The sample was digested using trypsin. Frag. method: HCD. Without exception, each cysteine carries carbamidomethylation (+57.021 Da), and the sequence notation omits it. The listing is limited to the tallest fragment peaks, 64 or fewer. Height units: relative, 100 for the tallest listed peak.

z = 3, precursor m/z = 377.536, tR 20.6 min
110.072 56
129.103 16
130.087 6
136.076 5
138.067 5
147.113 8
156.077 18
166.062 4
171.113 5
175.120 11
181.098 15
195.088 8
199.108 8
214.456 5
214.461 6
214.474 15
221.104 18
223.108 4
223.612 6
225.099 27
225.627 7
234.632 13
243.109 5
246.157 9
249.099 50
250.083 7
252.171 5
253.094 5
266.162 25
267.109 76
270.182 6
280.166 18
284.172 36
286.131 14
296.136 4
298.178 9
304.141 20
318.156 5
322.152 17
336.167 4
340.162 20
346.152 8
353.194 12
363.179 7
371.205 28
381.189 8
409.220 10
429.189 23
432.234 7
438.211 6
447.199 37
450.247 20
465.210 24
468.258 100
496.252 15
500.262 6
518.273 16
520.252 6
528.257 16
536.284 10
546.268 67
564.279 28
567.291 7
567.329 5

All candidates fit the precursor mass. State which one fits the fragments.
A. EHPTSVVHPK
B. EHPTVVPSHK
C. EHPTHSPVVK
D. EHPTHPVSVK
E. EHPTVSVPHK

Selected: B, EHPTVVPSHK. In terms of matched b and y ions, the counts are 3 for A, 9 for B, 3 for C, 3 for D and 6 for E.

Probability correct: 99%
Explained peaks:
110.072 imm(H)
129.103 y1-18
130.087 y1-17
147.113 y1
171.113 int PT-28
181.098 int PT-18
199.108 int PT
225.099 int SH
225.627 y4-18^2+
234.632 y4^2+
249.099 b2-18
266.162 y2-18
267.109 b2
280.166 int PTV-18
284.172 y2
298.178 int PTV
304.141 int PSH-18
322.152 int PSH
336.167 a3
346.152 b3-18
353.194 y3-18
371.205 y3
447.199 b4-18
450.247 y4-18
465.210 b4
468.258 y4
536.284 a5
546.268 b5-18
564.279 b5
567.329 y5
Probably co-isolated: GHTAAEASYAR (3+), giving y1 175.120, b2 195.088, y2 246.157, b3 296.136, y3 409.220, b5 438.211, y4 496.252, y5 567.291